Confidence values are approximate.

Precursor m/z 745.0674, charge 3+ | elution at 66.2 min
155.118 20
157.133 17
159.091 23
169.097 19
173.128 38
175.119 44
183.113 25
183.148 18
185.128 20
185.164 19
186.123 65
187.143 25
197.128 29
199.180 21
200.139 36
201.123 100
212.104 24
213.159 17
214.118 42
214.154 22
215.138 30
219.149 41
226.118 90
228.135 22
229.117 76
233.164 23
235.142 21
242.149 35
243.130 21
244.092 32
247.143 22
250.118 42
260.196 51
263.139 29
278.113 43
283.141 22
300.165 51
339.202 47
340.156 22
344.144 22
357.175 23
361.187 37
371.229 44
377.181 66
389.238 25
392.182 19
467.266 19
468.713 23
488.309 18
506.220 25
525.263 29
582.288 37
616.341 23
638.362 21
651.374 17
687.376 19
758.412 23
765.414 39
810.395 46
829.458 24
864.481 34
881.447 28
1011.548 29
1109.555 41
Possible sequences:
  K[Carbamidomethyl]NPQLQDLDIFVNYVEIK	0.70
  [Carbamidomethyl]-KNPQLQDLDIFVNYVEIK	0.20
Measured neutral mass: 2232.180 Da
Marked peaks, assuming the first:
260.196: y2
263.139: b4++
283.141: b2-NH3
300.165: b2
339.202: PQL internal
344.144: DLD internal
357.175: LQD internal
361.187: FVN internal
371.229: y3-H2O
377.181: VNY internal
389.238: y3
392.182: YVE internal
488.309: y4
506.220: NYVE internal
582.288: PQLQD internal
638.362: b5
651.374: y5
765.414: y6
864.481: y7
881.447: b7
1011.548: y8
1109.555: b9

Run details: Peptides were generated by digestion with trypsin. Fragmentation | HCD.